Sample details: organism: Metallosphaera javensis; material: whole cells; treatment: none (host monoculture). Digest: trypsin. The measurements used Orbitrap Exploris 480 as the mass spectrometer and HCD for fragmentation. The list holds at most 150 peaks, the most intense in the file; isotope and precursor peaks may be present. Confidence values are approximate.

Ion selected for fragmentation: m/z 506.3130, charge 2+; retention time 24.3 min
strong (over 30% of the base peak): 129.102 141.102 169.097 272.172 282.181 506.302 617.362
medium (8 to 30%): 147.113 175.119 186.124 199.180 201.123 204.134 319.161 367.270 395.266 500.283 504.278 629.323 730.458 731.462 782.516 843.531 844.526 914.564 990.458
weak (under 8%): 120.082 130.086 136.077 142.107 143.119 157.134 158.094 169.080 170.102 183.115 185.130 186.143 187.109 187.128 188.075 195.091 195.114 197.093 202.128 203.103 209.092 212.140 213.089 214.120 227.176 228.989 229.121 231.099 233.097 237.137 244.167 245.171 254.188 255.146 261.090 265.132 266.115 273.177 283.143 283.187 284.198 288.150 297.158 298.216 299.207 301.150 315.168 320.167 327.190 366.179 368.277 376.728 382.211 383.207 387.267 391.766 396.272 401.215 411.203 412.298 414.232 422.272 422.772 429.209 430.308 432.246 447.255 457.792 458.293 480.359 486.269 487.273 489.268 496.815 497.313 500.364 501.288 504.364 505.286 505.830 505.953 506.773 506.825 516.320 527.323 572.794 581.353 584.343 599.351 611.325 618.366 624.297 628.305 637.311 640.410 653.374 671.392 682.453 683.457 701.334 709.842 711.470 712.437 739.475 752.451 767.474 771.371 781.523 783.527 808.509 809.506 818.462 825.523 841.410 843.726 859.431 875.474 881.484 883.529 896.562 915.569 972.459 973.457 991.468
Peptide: PAIIIGKDGK
Reliability: firm
Modified residues: none
Chemical formula: C46H82N12O13
Calculated monoisotopic mass: 1010.6124 Da
Bond coverage: 9 of 9
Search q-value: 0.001
Stretches of unproven order: none
Peak labels:
- y1+, 147.113
- y2+, 204.134
- y3+, 319.161
- y4+, 447.255
- y5+, 504.278
- y6+, 617.362
- y8+, 843.531
- y8++, 422.272
- y9+, 914.564
- y9++, 457.792
- b2+, 169.097
- b3+, 282.181
- b4+, 395.266
- y1-H2O+, 129.102
- y1-NH3+, 130.086
- y2-H2O+, 186.124
- y2-NH3+, 187.109
- y3-H2O+, 301.150
- y5-H2O+, 486.269
- y6-H2O+, 599.351
- y7-H2O+, 712.437
- y8-H2O+, 825.523
- y9-H2O+, 896.562
- a2+, 141.102
- a3+, 254.188
- a4+, 367.270
- internal-AI-CO, 157.134
- internal-AI, 185.130
- internal-II-CO, 199.180
- internal-II, 227.176
- internal-IIG, 284.198
- internal-IGK, 299.207
- internal-IGKD, 414.232
- a2+ isotope, 142.107
- b2+ isotope, 170.102
- y2-H2O+ isotope, 187.128
- b3+ isotope, 283.187
- y3+ isotope, 320.167
- a4+ isotope, 368.277
- b4+ isotope, 396.272
- y8++ isotope, 422.772
- y9++ isotope, 458.293
- y5-H2O+ isotope, 487.273
- y5+ isotope, 505.286
- y6+ isotope, 618.366
- y8+ isotope, 844.526
- y9+ isotope, 915.569